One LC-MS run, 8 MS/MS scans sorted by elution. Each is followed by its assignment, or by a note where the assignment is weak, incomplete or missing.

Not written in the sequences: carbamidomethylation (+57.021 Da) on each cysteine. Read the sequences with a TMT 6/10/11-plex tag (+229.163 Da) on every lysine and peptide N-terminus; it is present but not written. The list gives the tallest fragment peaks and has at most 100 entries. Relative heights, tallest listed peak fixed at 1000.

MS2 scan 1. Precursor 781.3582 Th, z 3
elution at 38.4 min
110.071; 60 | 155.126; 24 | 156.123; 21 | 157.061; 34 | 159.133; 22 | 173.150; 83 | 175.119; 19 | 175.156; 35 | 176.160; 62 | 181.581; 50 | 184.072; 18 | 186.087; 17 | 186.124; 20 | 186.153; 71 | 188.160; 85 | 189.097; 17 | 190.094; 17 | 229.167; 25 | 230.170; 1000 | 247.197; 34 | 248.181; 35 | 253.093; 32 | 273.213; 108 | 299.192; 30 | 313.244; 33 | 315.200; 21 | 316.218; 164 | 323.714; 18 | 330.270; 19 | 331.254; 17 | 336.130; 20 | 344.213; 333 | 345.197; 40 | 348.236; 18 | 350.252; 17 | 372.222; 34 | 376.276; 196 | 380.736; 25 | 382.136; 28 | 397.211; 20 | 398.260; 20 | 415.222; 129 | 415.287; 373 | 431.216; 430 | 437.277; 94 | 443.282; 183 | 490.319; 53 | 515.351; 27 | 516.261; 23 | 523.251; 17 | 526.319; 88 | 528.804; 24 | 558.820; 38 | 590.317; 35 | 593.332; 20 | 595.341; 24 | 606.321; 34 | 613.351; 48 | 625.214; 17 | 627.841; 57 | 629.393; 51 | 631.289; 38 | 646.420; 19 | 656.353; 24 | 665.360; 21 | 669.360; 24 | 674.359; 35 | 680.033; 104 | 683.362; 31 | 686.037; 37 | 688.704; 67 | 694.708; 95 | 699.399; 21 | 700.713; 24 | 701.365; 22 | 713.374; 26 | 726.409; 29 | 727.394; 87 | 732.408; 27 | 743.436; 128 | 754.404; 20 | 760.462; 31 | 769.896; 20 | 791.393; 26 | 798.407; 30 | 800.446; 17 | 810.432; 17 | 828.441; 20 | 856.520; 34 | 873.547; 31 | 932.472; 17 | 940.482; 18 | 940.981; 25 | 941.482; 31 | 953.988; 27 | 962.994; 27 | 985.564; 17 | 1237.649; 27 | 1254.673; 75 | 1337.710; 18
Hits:
  NVM(ox)SNTS(ph)S(ph)NEINNRK (about even, 50%)
  NVM(ox)SNT(ph)SS(ph)NEINNRK (less likely, 35%)
  NVM(ox)S(ph)NTSS(ph)NEINNRK (less likely, 5%)
  NVM(ox)SNT(ph)S(ph)SNEINNRK (less likely, 5%)
These differ only in where the modification sits.
Source protein: Uncharacterized protein (PF3D7_1142300, Q8IHU2)
What each peak is, taking the likeliest candidate: 230.17 [tag ion] | 315.20 [y_3-NH3++] | 316.22 [a_1] | 323.71 [y_3++] | 344.21 [b_1] | 372.22 [y_4-NH3++] | 376.28 [y_1] | 380.74 [y_4++] | 415.29 [a_2] | 437.28 [y_5++] | 443.28 [b_2] | 515.35 [y_2-NH3] | 526.32 [b_3-CH4SO] | 558.82 [y_7++] | 590.32 [b_3] | 593.33 [y_8-H3PO4++] | 613.35 [b_4-CH4SO] | 629.39 [y_3-NH3] | 646.42 [y_3] | 727.39 [b_5-CH4SO] | 743.44 [y_4-NH3] | 760.46 [y_4] | 791.39 [b_5] | 828.44 [b_6-CH4SO] | 856.52 [y_5-NH3] | 873.55 [y_5] | 985.56 [y_6-NH3]

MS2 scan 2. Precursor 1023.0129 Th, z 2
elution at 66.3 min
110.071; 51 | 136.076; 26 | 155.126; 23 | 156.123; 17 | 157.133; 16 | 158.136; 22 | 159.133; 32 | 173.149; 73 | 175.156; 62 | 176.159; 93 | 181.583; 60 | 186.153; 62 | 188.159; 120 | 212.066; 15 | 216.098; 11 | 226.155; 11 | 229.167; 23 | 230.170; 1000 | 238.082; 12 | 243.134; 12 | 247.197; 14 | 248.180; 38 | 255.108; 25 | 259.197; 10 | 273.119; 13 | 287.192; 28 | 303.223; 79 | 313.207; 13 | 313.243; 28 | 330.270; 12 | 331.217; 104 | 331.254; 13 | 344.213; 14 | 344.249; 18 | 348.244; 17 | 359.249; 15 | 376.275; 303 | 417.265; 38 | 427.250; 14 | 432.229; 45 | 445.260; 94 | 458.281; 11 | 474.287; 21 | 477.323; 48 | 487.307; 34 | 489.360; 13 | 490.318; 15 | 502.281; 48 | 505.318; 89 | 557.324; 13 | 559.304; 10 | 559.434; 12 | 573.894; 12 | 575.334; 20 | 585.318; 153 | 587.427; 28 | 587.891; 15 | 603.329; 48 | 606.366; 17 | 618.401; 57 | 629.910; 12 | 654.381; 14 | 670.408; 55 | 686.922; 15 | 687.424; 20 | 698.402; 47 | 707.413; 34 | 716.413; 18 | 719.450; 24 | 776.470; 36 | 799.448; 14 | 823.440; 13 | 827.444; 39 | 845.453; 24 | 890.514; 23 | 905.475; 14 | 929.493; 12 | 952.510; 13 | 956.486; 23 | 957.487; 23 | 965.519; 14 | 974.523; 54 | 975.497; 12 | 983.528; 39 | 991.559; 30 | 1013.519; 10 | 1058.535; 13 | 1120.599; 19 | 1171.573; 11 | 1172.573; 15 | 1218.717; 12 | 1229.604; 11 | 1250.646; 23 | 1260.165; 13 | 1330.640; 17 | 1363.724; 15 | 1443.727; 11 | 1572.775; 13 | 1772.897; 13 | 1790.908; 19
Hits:
  TNGT(ph)LEETNGTLEK (about even, 60%)
  TNGTLEET(ph)NGTLEK (about even, 40%)
These differ only in where the modification sits.
Source protein: Uncharacterized protein (PF3D7_1026600, Q8IJD6)
What each peak is, taking the likeliest candidate: 230.17 [tag ion] | 255.11 [internal TNG-H2O] | 273.12 [internal TNG] | 303.22 [a_1] | 331.22 [b_1] | 359.25 [y_1-NH3] | 376.28 [y_1] | 417.27 [a_2] | 427.25 [b_2-H2O] | 445.26 [b_2] | 474.29 [a_3] | 487.31 [y_2-H2O] | 502.28 [b_3] | 505.32 [y_2] | 585.32 [b_4-H3PO4] | 618.40 [y_3] | 698.40 [b_5-H3PO4] | 719.45 [y_4] | 776.47 [y_5] | 827.44 [b_6-H3PO4] | 890.51 [y_6] | 956.49 [b_7-H3PO4] | 957.49 [b_7-H3PO4 isotope] | 991.56 [y_7] | 1120.60 [y_8] | 1171.57 [b_9-H3PO4] | 1172.57 [b_9-H3PO4 isotope]

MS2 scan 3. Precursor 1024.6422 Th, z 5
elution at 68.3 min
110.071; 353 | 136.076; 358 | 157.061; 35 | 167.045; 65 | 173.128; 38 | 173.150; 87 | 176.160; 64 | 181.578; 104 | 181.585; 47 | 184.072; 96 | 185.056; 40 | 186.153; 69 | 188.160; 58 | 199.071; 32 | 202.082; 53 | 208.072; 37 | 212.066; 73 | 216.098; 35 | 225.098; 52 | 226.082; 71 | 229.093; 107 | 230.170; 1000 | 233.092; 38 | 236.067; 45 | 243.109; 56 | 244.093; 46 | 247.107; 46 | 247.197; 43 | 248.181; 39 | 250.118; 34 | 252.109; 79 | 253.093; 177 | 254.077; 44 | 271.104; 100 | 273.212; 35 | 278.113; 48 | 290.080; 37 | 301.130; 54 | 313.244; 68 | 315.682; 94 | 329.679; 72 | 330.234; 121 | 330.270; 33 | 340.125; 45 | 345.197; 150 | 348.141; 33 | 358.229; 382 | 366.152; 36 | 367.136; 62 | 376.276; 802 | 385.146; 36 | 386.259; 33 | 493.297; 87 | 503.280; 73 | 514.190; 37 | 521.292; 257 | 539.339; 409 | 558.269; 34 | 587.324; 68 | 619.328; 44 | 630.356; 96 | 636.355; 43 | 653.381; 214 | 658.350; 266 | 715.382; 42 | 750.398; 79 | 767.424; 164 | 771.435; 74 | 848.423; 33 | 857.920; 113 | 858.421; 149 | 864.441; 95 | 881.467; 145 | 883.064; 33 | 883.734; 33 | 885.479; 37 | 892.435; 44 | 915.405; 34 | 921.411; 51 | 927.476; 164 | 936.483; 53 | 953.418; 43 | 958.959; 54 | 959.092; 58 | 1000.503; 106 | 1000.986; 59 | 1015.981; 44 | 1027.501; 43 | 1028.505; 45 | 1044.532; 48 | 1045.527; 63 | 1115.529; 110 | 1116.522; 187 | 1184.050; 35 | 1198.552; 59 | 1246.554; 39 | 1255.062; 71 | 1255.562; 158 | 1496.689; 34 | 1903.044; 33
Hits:
  QYHINDDTLRNDSNNSNYDHNNTCES(ph)INSSNEYNNNYK (less likely, 20%)
  QYHINDDTLRNDSNNSNYDHNNTCESINS(ph)SNEYNNNYK (less likely, 20%)
  QYHINDDTLRNDSNNSNYDHNNTCESINSS(ph)NEYNNNYK (less likely, 20%)
  QYHINDDTLRNDSNNSNYDHNNT(ph)CESINSSNEYNNNYK (less likely, 15%)
  something unlisted (less likely, 25%)
These differ only in where the modification sits.
What each peak is, taking the likeliest candidate: 110.07 [H immonium] | 136.08 [Y immonium] | 184.07 [internal SN-H2O] | 202.08 [internal SN] | 216.10 [internal NT] | 225.10 [internal DH-CO] | 226.08 [internal NE-H2O] | 229.09 [internal NN] | 230.17 [tag ion] | 244.09 [internal NE] | 250.12 [internal NY-CO] | 252.11 [internal HN] | 253.09 [internal DH] | 278.11 [internal NY] | 290.08 [internal CE] | 301.13 [internal YH] | 329.68 [b_3++] | 330.23 [a_1] | 358.23 [b_1] | 366.15 [internal HNN] | 367.14 [internal DHN] | 376.28 [y_1] | 493.30 [a_2] | 503.28 [b_2-H2O] | 521.29 [b_2] | 539.34 [y_2] | 558.27 [b_7++] | 630.36 [a_3] | 636.36 [y_3-NH3] | 653.38 [y_3] | 658.35 [b_3] | 750.40 [y_4-NH3] | 767.42 [y_4] | 771.44 [b_4] | 857.92 [b_12++] | 858.42 [b_12++ isotope] | 864.44 [y_5-NH3] | 881.47 [y_5] | 885.48 [b_5] | 892.44 [b_13-H2O++] | 1000.50 [b_6] | 1027.50 [y_6-NH3] | 1028.51 [y_6-NH3 isotope] | 1044.53 [y_6] | 1045.53 [y_6 isotope] | 1115.53 [b_7] | 1246.55 [b_19-NH3++] | 1255.06 [b_19++] | 1255.56 [b_19++ isotope]

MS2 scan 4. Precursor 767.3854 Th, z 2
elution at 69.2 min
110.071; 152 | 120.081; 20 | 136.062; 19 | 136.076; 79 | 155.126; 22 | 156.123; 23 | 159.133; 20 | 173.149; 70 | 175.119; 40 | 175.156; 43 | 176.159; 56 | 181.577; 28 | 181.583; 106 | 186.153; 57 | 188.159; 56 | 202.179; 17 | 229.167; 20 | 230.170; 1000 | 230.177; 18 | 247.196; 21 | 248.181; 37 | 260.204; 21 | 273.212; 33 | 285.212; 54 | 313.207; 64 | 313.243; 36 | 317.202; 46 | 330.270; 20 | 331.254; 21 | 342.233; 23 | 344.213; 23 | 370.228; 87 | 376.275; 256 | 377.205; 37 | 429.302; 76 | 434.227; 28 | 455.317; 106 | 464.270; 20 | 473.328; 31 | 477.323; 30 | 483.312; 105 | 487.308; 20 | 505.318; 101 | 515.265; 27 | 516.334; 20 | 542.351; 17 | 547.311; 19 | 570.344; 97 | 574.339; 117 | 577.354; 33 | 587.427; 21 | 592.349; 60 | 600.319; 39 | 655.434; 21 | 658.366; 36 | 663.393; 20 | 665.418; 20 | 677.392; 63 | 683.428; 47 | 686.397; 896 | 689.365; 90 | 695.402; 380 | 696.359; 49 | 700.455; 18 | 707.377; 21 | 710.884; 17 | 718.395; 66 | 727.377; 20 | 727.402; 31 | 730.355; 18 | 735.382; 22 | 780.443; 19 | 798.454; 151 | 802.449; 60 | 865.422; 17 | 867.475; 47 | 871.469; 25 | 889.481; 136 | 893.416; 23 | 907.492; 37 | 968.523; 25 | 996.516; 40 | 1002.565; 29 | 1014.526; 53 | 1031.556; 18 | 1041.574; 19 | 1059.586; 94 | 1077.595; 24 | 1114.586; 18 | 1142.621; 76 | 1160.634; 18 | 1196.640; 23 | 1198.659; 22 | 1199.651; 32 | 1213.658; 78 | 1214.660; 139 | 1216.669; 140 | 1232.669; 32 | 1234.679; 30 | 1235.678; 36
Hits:
  M(ox)GIS(ph)LDSEK (more likely than not, 80%)
  M(ox)GISLDS(ph)EK (less likely, 20%)
These differ only in where the modification sits.
Source protein: Uncharacterized protein (PF3D7_1364400, A0A5K1K8L4)
What each peak is, taking the likeliest candidate: 230.17 [tag ion] | 370.23 [b_2-CH4SO] | 376.28 [y_1] | 377.21 [b_1] | 434.23 [b_2] | 483.31 [b_3-CH4SO] | 487.31 [y_2-H2O] | 505.32 [y_2] | 547.31 [b_3] | 574.34 [y_3-H2O] | 592.35 [y_3] | 689.37 [y_4-H2O] | 707.38 [y_4] | 718.40 [precursor-H3PO4++] | 735.38 [precursor-CH4SO++] | 802.45 [y_5-H2O] | 889.48 [y_6-H3PO4] | 1002.57 [y_7-H3PO4] | 1059.59 [y_8-H3PO4]

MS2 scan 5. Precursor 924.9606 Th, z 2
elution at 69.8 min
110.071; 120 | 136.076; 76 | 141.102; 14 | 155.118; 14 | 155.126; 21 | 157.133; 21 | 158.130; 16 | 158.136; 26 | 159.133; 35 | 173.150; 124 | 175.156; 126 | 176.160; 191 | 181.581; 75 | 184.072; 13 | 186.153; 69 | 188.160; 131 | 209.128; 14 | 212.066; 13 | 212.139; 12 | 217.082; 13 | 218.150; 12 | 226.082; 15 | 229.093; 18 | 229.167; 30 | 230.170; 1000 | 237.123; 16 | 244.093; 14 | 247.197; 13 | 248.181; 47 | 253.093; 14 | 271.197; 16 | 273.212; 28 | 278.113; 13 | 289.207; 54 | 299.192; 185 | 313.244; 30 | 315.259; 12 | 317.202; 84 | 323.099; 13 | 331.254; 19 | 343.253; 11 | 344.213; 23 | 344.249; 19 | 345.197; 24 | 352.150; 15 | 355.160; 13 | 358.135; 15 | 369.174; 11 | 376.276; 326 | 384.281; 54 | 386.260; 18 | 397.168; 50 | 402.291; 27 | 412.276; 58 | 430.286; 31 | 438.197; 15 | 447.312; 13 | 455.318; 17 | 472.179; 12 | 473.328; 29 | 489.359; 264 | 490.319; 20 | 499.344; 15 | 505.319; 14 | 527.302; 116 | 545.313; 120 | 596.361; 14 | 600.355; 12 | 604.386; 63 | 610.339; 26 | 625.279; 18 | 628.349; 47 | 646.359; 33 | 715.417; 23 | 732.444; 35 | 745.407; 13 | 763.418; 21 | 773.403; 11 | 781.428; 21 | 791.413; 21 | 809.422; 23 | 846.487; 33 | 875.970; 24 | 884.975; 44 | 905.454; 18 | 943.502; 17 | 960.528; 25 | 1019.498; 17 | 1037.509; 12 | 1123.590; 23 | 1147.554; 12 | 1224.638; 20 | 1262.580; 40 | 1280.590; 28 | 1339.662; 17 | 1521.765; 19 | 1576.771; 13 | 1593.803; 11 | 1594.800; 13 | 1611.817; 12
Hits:
  S(ph)IDTYNNQDIK (almost certain, 98%)
PTMs: phosphorylation on S1; Error: -0.3 ppm; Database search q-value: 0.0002; Source protein: Uncharacterized protein (PF3D7_0308700, O77326)
What each peak is: 136.08 [Y immonium] | 230.17 [tag ion] | 358.14 [internal NQD] | 369.17 [a_1] | 376.28 [y_1] | 397.17 [b_1] | 412.28 [b_2-H3PO4] | 472.18 [internal NNQD] | 489.36 [y_2] | 527.30 [b_3-H3PO4] | 604.39 [y_3] | 625.28 [b_3] | 628.35 [b_4-H3PO4] | 715.42 [y_4-NH3] | 732.44 [y_4] | 791.41 [b_5-H3PO4] | 846.49 [y_5] | 875.97 [precursor-H3PO4++] | 905.45 [b_6-H3PO4] | 943.50 [y_6-NH3] | 960.53 [y_6] | 1019.50 [b_7-H3PO4] | 1123.59 [y_7] | 1147.55 [b_8-H3PO4] | 1224.64 [y_8] | 1262.58 [b_9-H3PO4] | 1339.66 [y_9]

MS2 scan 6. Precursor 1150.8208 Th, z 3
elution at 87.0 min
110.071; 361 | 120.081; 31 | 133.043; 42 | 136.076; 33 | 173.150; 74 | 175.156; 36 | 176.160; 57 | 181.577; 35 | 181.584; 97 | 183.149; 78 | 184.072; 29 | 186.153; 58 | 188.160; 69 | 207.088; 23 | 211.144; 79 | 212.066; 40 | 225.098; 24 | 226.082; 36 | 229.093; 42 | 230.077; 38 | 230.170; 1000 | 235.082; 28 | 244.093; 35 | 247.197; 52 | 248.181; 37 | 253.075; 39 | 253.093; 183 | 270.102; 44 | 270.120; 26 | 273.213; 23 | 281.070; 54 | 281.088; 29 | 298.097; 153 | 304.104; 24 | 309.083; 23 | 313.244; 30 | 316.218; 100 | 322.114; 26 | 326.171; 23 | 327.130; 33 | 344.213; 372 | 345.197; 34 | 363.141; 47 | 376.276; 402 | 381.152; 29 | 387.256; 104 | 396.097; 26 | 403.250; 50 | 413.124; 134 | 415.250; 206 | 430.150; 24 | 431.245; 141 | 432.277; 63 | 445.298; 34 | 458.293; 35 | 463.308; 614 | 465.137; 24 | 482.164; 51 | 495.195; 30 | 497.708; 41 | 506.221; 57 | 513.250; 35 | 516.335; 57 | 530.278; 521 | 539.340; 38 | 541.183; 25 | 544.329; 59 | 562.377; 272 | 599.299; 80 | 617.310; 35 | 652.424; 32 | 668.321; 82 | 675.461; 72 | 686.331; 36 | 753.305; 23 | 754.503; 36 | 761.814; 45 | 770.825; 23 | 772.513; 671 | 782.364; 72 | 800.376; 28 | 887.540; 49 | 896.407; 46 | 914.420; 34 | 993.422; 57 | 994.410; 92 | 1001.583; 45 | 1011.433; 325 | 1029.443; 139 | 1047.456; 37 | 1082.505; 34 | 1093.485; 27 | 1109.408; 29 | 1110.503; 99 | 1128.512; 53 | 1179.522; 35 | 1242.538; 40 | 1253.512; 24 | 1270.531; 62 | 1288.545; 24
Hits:
  NADS(ph)S(ph)NNDVCHDQNNNNFNDPLVSK (almost certain, 99%)
PTMs: phosphorylation on S4 and phosphorylation on S5; Error: +0.6 ppm; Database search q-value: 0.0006; Source protein: Uncharacterized protein (PF3D7_1142300, Q8IHU2)
What each peak is: 110.07 [H immonium] | 120.08 [F immonium] | 133.04 [C(cam) immonium] | 183.15 [internal PL-CO] | 211.14 [internal PL] | 225.10 [internal HD-CO] | 229.09 [internal NN] | 230.08 [internal ND] | 230.17 [tag ion] | 244.09 [internal DQ] | 253.09 [internal HD] | 270.10 [internal CH-CO] | 298.10 [internal CH] | 316.22 [a_1] | 326.17 [internal DPL] | 327.13 [internal NDP] | 344.21 [b_1] | 376.28 [y_1] | 381.15 [internal HDQ] | 387.26 [a_2] | 413.12 [internal CHD] | 415.25 [b_2] | 445.30 [y_2-H2O] | 463.31 [y_2] | 495.20 [internal HDQN] | 513.25 [b_3-NH3] | 530.28 [b_3] | 541.18 [internal CHDQ] | 562.38 [y_3] | 599.30 [b_4-H3PO4] | 675.46 [y_4] | 754.50 [y_5-H2O] | 772.51 [y_5] | 887.54 [y_6] | 1001.58 [y_7] | 1109.41 [b_8-H3PO4]

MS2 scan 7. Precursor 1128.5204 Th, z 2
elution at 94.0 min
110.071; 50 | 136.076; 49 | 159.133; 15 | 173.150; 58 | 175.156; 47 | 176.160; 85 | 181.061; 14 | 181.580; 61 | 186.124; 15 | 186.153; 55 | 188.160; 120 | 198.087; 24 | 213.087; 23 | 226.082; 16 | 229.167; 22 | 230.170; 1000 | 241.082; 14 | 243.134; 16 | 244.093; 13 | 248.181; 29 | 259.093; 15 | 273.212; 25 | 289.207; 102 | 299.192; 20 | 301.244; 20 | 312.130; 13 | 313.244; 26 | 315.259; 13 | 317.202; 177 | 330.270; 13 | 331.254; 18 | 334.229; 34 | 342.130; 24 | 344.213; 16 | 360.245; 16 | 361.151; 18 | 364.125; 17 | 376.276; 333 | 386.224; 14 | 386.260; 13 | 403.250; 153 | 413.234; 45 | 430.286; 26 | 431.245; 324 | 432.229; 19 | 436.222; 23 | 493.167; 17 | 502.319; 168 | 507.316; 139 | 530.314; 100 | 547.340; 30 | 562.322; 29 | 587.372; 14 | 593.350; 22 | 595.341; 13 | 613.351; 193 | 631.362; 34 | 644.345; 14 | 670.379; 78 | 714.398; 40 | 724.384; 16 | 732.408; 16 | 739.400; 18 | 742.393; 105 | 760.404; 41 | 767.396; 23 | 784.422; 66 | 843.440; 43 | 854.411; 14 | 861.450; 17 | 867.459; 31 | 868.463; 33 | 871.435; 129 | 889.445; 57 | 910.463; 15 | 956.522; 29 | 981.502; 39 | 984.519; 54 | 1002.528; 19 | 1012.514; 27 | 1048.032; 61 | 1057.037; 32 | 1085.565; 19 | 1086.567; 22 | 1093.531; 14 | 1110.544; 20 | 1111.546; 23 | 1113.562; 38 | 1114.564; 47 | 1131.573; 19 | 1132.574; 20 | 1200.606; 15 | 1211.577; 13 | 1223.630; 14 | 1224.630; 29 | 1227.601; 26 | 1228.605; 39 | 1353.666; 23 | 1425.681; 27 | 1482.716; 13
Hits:
  SNVT(ph)EELENM(ox)NYMK (highly likely, 90%)
  SNVTEELENM(ox)NY(ph)MK (less likely, 5%)
These differ only in where the modification sits.
PTMs: phosphorylation on T4 and oxidation on M10; Error: +0.3 ppm; Source protein: Myosin E, putative (PF3D7_0613900, C6KSY1)
What each peak is, taking the likeliest candidate: 136.08 [Y immonium] | 226.08 [internal EN-H2O] | 230.17 [tag ion] | 241.08 [internal EE-H2O] | 243.13 [internal EL] | 244.09 [internal EN] | 259.09 [internal EE] | 289.21 [a_1] | 317.20 [b_1] | 376.28 [y_1] | 403.25 [a_2] | 413.23 [b_2-H2O] | 431.25 [b_2] | 502.32 [a_3] | 507.32 [y_2] | 530.31 [b_3] | 613.35 [b_4-H3PO4] | 670.38 [y_3] | 742.39 [b_5-H3PO4] | 767.40 [y_4-NH3] | 784.42 [y_4] | 867.46 [y_5-CH4SO] | 868.46 [y_5-CH4SO isotope] | 871.44 [b_6-H3PO4] | 981.50 [y_6-CH4SO] | 984.52 [b_7-H3PO4] | 1110.54 [y_7-CH4SO] | 1111.55 [y_7-CH4SO isotope] | 1113.56 [b_8-H3PO4] | 1114.56 [b_8-H3PO4 isotope] | 1223.63 [y_8-CH4SO] | 1227.60 [b_9-H3PO4] | 1228.61 [b_9-H3PO4 isotope]

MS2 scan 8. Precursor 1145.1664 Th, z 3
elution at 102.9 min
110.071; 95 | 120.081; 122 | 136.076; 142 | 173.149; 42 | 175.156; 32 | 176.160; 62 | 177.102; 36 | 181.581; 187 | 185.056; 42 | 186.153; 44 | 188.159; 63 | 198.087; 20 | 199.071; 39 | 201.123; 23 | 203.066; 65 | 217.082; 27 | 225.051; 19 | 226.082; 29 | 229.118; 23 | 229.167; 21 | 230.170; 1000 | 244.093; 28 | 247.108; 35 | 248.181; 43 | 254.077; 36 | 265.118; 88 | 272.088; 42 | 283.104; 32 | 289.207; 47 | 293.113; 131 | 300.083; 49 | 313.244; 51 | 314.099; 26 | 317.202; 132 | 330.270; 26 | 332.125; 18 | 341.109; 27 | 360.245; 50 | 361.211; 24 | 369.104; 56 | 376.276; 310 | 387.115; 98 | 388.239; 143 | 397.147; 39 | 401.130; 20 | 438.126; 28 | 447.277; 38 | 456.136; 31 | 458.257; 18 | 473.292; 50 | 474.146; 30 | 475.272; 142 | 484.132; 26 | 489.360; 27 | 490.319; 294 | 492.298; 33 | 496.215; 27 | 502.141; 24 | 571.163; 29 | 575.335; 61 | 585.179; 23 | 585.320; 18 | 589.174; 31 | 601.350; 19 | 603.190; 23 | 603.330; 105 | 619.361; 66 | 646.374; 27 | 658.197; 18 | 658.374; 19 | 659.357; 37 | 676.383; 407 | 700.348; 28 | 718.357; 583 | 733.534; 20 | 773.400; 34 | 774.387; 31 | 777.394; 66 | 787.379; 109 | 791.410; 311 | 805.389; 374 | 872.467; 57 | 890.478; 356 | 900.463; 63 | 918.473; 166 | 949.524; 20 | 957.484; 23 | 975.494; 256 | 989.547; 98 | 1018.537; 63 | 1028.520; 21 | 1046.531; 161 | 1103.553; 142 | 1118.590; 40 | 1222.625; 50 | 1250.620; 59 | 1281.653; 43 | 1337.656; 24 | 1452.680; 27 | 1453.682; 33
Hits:
  SASQDSLGAGFSDS(ph)DSDSEYEVVDGENK (less likely, 35%)
  SASQDSLGAGFSDSDS(ph)DSEYEVVDGENK (less likely, 35%)
  SASQDSLGAGFSDSDSDS(ph)EYEVVDGENK (less likely, 30%)
These differ only in where the modification sits.
Source protein: Rhoptry neck protein 2 (PF3D7_1452000, Q8IKV6)
What each peak is, taking the likeliest candidate: 120.08 [F immonium] | 136.08 [Y immonium] | 185.06 [internal DS-H2O] | 199.07 [internal SE-H2O] | 201.12 [internal SL] | 203.07 [internal DS] | 217.08 [internal SE] | 229.12 [internal EV] | 230.17 [tag ion] | 244.09 [internal QD] | 265.12 [internal EY-CO] | 289.21 [a_1] | 293.11 [internal EY] | 317.20 [b_1] | 360.25 [a_2] | 376.28 [y_1] | 388.24 [b_2] | 447.28 [a_3] | 473.29 [y_2-NH3] | 475.27 [b_3] | 490.32 [y_2] | 575.34 [a_4] | 585.32 [b_4-H2O] | 601.35 [y_3-H2O] | 603.33 [b_4] | 619.36 [y_3] | 658.37 [y_4-H2O] | 659.36 [y_4-NH3] | 676.38 [y_4] | 700.35 [b_5-H2O] | 718.36 [b_5] | 773.40 [y_5-H2O] | 774.39 [y_5-NH3] | 777.39 [a_6] | 787.38 [b_6-H2O] | 791.41 [y_5] | 805.39 [b_6] | 872.47 [y_6-H2O] | 890.48 [y_6] | 900.46 [b_7-H2O] | 918.47 [b_7] | 957.48 [b_8-H2O] | 975.49 [b_8] | 989.55 [y_7] | 1018.54 [a_9] | 1028.52 [b_9-H2O] | 1046.53 [b_9] | 1103.55 [b_10] | 1118.59 [y_8] | 1222.63 [a_11] | 1250.62 [b_11] | 1281.65 [y_9] | 1337.66 [b_12] | 1452.68 [b_13] | 1453.68 [b_13 isotope]

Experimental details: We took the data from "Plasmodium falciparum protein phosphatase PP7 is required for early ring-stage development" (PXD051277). Organism of origin: Plasmodium falciparum 3D7. Sample conditions: strain: 3D7 DiCre PP7-HA:loxP; material: schizonts (saponin-lysed parasite pellet); medium: RPMI 1640 with Albumax II in human erythrocytes; extract: SMOAC phosphopeptide enrichment, basic reversed-phase fractionation; tmt channels: vehicle (DMSO) vs rapamycin-induced PP7 disruption, 5 each; fraction: fraction 4. Peptides were produced with trypsin as the protease. MS2 spectra: HCD, acquired on Orbitrap Eclipse.